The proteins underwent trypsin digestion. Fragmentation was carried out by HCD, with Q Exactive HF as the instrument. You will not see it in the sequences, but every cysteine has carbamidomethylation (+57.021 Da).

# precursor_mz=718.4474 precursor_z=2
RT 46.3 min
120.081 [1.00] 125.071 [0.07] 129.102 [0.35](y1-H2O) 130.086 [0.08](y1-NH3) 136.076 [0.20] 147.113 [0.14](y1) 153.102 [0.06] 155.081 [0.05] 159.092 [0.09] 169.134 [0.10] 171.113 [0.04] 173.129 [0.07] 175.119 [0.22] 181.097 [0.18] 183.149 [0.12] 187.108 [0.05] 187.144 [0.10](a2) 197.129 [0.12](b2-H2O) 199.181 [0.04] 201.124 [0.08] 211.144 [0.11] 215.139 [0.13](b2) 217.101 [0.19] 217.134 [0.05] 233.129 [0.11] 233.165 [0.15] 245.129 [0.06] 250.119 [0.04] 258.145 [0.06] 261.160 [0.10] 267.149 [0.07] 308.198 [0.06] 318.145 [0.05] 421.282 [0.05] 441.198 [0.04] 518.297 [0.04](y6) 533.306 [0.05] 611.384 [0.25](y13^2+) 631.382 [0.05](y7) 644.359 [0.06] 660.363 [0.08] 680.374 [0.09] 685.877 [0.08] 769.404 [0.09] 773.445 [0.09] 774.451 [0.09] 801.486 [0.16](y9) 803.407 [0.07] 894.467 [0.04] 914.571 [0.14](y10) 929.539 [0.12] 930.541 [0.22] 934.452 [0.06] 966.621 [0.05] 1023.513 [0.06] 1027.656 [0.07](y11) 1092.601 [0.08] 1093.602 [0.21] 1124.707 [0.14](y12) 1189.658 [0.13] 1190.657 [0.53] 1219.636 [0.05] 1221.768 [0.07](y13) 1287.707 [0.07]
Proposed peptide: ITPPLLGLLASGGVK
Certainty: 0.99
Other contenders: none found
Mass error: -0.5 ppm | Share of listed intensity explained: 24% | Bonds covered: 8 of 14
Probably co-isolated: M[Oxidation]PPYGVLWLWR, charge 2, m/z 717.38; its peaks: 175.12 [y1]; 660.36 [y4]; 773.45 [y5]; 929.54 [y7]; 1092.60 [y8]; 1189.66 [y9]